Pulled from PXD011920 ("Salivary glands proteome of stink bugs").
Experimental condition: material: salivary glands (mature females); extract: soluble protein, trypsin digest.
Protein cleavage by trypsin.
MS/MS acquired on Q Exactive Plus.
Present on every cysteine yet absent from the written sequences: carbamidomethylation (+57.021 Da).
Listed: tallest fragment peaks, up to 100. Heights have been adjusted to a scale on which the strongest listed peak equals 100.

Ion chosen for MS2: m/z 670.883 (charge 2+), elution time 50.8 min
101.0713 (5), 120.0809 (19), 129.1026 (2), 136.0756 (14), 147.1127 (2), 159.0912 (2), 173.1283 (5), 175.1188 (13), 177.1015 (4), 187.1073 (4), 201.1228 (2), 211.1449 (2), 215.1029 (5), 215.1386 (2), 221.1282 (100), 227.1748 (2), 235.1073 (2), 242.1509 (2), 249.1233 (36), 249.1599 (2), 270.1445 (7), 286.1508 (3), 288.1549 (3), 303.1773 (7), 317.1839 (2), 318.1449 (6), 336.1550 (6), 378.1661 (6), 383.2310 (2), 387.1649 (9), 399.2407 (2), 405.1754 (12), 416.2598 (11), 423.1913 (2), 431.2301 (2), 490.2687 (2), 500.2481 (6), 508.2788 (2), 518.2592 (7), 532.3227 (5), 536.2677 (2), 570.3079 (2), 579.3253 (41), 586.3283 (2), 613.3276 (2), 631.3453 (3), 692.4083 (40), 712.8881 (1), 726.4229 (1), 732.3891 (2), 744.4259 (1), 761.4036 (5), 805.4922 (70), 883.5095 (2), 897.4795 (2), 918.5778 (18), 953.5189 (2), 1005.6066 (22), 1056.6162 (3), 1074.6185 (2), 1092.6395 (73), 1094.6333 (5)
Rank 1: TFSSILLYIQR [99%]
Modified residues: none; Formula: C63H101N15O17; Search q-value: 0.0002
Matched peaks: 175.1188 y1; 303.1773 y2; 416.2598 y3; 579.3253 y4; 692.4083 y5; 805.4922 y6; 918.5778 y7; 1005.6066 y8; 1092.6395 y9; 249.1233 b2; 336.1550 b3; 423.1913 b4; 536.2677 b5; 286.1508 y2-17; 318.1449 b3-18; 405.1754 b4-18; 518.2592 b5-18; 631.3453 b6-18; 744.4259 b7-18; 221.1282 a2; 508.2788 a5; 173.1283 SI-28 internal; 201.1228 SI internal; 227.1748 IL internal; 235.1073 FS internal; 242.1509 IQ internal; 270.1445 SSI-18 internal; 288.1549 SSI internal; 101.0713 Imm-Q; 120.0809 Imm-F; 136.0756 Imm-Y